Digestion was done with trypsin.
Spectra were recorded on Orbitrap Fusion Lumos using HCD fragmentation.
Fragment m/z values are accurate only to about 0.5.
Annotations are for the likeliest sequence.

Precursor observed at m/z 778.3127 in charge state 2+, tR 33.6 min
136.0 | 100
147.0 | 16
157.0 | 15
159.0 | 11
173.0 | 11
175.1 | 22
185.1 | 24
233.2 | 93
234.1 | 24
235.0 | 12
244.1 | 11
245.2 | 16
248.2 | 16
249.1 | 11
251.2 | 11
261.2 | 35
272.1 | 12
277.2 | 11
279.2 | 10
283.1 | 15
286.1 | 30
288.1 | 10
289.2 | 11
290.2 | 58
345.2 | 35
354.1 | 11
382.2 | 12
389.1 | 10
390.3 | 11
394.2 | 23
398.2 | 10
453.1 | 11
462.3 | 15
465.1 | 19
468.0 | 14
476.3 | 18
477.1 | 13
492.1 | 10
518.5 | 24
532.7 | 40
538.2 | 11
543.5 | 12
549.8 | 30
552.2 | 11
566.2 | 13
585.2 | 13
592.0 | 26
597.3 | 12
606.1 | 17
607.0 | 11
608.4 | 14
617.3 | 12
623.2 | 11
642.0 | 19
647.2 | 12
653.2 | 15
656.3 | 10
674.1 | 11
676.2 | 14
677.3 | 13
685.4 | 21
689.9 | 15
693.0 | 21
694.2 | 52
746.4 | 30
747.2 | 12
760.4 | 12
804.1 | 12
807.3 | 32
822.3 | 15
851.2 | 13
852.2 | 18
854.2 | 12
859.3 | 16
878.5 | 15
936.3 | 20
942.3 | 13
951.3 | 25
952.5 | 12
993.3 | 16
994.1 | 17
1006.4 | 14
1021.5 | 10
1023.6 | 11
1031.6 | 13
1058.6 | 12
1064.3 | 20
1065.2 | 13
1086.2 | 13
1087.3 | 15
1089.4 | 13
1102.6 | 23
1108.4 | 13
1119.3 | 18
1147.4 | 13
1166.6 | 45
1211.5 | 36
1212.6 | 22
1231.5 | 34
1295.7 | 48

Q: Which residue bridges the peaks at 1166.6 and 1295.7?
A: A difference of 129.1 is observed; it matches glutamate (E), residue mass 129.0.

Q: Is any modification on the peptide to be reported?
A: Yes, it carries carbamidomethylation on C4 and oxidation on M9.

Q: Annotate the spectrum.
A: 345.2 (y2 +YY), 492.1 (y3 +M[+15.9949]), 1006.4 (y7), 1166.6 (y8 +C[+57.0215]), 1295.7 (y9 +E), 261.2 (b2 +LF), 390.3 (b3 +E), 936.3 (b7), 532.7 (b8++ +Q), 1211.5 (b9 +M[+15.9949]), 233.2 (a2), 136.0 (imm. Y), 1212.6 (b9 M+1)

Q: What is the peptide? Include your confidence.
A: LFEC[+57.0215]DRDQM[+15.9949]YY
ID confidence: 99%
Not ruled out: n/a